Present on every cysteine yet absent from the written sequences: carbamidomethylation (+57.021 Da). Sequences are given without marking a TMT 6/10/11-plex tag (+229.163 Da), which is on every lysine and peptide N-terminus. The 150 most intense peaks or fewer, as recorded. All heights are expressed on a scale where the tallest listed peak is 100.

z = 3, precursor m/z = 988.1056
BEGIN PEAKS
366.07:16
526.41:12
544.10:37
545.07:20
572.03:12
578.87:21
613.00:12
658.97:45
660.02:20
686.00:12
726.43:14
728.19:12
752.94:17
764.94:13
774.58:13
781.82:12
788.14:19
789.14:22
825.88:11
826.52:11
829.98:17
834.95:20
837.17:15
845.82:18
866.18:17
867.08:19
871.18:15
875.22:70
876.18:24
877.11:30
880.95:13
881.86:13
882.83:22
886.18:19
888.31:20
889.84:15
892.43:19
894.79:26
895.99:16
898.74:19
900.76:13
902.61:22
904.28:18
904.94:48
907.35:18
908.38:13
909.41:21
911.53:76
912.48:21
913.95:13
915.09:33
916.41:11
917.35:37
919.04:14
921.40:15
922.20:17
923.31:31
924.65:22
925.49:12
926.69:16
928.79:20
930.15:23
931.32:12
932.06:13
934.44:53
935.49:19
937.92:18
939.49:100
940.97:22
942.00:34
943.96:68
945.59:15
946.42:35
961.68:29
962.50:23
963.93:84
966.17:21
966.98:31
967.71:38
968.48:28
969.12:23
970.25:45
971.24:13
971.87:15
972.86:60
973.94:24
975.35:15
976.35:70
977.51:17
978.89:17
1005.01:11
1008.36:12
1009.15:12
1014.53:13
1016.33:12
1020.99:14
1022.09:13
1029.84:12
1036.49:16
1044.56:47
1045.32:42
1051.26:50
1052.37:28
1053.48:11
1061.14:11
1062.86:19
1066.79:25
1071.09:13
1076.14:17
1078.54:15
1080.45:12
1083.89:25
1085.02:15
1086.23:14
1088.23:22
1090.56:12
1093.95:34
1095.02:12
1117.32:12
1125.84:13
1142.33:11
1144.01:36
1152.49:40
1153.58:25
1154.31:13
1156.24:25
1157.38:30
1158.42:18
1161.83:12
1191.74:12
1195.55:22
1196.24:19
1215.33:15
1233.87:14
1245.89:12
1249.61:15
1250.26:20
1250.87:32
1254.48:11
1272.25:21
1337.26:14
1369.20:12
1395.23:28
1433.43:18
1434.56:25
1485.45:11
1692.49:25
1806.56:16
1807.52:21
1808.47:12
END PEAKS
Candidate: SFTGMLGGASS[+79.9663]GAEEDPLASEDPSNAR
Assignment confidence: low
Other candidates: SFTGMLGGAS[+79.9663]SGAEEDPLASEDPSNAR [low]
Protein match: Kinesin family member 13B (Kif13b, A0A286YCV9) | Species: Mus musculus | Precursor neutral mass: 2961.295 Da
Assignments under the best match: 544.10 is y5, 658.97 is y6, 788.14 is y7, 875.22 is y8, 946.42 is y9, 1156.24 is y11, 866.18 is b6, 923.31 is b7, 1051.26 is b9, 1433.43 is b13, 781.82 is b14++, 1806.56 is b16, 1044.56 is b19++, 1152.49 is b21++, 660.02 is y6 isotope, 876.18 is y8 isotope, 1052.37 is b9 isotope

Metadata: The sample material stems from Mus musculus. Conditions of this sample: strain: Collaborative Cross strains (mixed in multiplex); material: liver; treatment: fasted 6 hours; extract: Fe-NTA phosphopeptide enrichment; multiplexed samples: male and female mice of 58 Collaborative Cross strains plus pooled reference. The digest was prepared with trypsin. The technique used to fragment the peptides was CID. Fragment masses are of low resolution, good to about 0.5 m/z.